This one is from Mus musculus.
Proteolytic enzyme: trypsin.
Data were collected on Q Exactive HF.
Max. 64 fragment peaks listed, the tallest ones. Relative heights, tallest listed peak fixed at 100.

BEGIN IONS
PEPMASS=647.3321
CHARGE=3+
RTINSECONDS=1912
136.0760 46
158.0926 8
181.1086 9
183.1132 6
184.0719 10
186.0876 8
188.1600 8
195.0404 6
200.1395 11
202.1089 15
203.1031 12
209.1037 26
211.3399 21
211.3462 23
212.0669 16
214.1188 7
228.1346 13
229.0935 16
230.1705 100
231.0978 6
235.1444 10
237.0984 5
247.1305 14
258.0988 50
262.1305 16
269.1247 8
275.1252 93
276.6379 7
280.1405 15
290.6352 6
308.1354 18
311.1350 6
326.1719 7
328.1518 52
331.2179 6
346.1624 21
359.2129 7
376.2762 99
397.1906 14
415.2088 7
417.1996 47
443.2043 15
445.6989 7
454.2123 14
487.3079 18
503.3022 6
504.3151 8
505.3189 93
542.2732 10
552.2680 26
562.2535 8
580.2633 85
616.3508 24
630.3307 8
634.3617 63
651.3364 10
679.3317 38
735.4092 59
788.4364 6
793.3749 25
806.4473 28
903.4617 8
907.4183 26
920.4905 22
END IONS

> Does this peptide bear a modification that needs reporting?
Yes, the peptide has a TMT 6/10/11-plex tag on K15.

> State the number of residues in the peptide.
Residues: 15.

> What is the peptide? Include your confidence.
HHAAYVNNLNATEEK[+229.1629]
Reliability: 99%
Next best: -

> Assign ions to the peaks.
m/z 136.08: imm(Y)
m/z 158.09: internal NA-CO
m/z 186.09: internal NA
m/z 200.14: internal NL-CO
m/z 203.10: internal TE-CO
m/z 209.10: b4++
m/z 214.12: internal VN
m/z 228.13: internal NL
m/z 229.09: internal NN
m/z 230.17: cleaved tag
m/z 231.10: internal TE
m/z 247.13: a2
m/z 275.13: b2
m/z 280.14: internal HAA
m/z 290.64: b5++
m/z 328.15: b3-H2O
m/z 346.16: b3
m/z 376.28: y1
m/z 397.19: b7++
m/z 417.20: b4
m/z 443.20: internal HAAY
m/z 445.70: b8-NH3++
m/z 454.21: b8++
m/z 487.31: y2-H2O
m/z 505.32: y2
m/z 552.27: a5
m/z 562.25: b5-H2O
m/z 580.26: b5
m/z 616.35: y3-H2O
m/z 634.36: y3
m/z 651.34: a6
m/z 679.33: b6
m/z 735.41: y4
m/z 788.44: y5-H2O
m/z 793.37: b7
m/z 806.45: y5
m/z 903.46: y6-NH3
m/z 907.42: b8
m/z 920.49: y6

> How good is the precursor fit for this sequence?
Error -0.3 ppm vs. calculated m/z 647.3323.